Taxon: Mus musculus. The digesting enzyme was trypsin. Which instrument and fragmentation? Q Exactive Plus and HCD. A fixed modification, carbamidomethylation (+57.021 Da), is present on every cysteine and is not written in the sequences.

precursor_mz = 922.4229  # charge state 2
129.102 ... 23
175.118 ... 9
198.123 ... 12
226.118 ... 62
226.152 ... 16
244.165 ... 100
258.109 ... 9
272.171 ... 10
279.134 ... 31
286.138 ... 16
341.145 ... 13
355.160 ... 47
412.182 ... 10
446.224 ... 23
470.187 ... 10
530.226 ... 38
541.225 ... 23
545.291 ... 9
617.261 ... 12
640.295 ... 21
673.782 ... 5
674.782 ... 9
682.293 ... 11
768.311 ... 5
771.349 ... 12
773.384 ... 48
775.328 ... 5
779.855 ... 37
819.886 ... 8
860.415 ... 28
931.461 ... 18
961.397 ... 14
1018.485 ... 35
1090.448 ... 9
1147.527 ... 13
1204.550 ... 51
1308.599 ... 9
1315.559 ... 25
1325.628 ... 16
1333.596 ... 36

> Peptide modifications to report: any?
No reportable modification.

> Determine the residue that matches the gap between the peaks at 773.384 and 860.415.
Measured gap 87.031 versus residue mass 87.032: a match to serine (S).

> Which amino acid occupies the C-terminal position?
K, lysine.

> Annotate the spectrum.
244.17	y2
446.22	y4
545.29	y5
773.38	y7
860.42	y8
931.46	y9
1018.49	y10
1147.53	y11
1204.55	y12
1333.60	y13
779.86	y15^2
286.14	b3
640.30	b6
129.10	y1-H2O
226.15	y2-H2O
198.12	internal PQ-CO
226.12	internal PQ
258.11	internal QE
341.15	internal DPQ
355.16	internal PQE
412.18	internal ADPQ
470.19	internal DPQE
530.23	internal PMVSD
541.23	internal PQEGE

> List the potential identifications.
VADPQEGESASPMVSDPK
Est. probability: 99%

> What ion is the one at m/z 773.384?
The peak at m/z 773.384 is the ion y7, which here means the last 7 residues (PMVSDPK), charge 1+.

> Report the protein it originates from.
Tetratricopeptide repeat protein 1 (Ttc1, Q91Z38), residues 20 to 37.

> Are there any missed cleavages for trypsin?
There are none.

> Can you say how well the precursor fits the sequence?
The m/z should be 922.4226 in theory, so the error is +0.4 ppm.